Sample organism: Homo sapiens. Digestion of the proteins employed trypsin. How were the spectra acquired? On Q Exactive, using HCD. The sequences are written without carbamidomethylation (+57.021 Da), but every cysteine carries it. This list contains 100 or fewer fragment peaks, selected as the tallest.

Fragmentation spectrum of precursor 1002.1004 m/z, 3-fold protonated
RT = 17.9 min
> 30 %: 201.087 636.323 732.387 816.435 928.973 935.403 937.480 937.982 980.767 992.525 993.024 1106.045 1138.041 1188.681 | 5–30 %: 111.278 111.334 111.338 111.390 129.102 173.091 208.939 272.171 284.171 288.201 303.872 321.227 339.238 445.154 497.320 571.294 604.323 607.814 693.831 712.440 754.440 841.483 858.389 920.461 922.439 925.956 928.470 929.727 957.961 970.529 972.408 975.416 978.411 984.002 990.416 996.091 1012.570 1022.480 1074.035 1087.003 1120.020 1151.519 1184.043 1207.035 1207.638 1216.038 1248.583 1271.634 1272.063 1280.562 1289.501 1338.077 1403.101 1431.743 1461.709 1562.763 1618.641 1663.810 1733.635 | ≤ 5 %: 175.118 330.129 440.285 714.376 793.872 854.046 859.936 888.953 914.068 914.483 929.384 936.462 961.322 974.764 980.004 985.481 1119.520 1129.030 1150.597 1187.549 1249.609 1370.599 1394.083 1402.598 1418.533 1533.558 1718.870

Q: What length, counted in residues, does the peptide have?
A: Residue count: 26.

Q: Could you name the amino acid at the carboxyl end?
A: Arginine [R].

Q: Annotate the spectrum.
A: 636.323 is y11^2; 980.767 is prec-CH4SO^3; 201.087 is b2; 935.403 is y24^3; 497.320 is y4; 996.091 is prec-H2O^3; 604.323 is y11-CH4SO^2; 1151.519 is y20^2; 173.091 is a2; 1733.635 is b15; 1087.003 is y19^2; 1216.038 is y21^2; 957.961 is y17^2; 922.439 is y16^2; 1184.043 is y21-CH4SO^2; 978.411 is y25^3; 1271.634 is y11; 1338.077 is y23^2; 1022.480 is y18^2; 712.440 is y6; 841.483 is y7; 858.389 is y15^2; 272.171 is y2; 1280.562 is y22^2; 1403.101 is y24^2 13C; 607.814 is y10^2; 970.529 is y8; 445.154 is b4; 693.831 is y12^2; 1207.035 is y21-H2O^2; 925.956 is y17-CH4SO^2; 1289.501 is b11; 1207.638 is y11-CH4SO; 1272.063 is y22-NH3^2; 793.872 is y14^2; 961.322 is b8; 330.129 is b3; 1370.599 is y24-CH4SO^2; 1119.520 is y20-CH4SO^2; 1418.533 is b12; 1402.598 is y24^2; 175.118 is y1; 1394.083 is y24-NH3^2

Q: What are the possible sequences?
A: AEEDEEEEEAKEAEDGPM(ox)EESKPKPR - very strong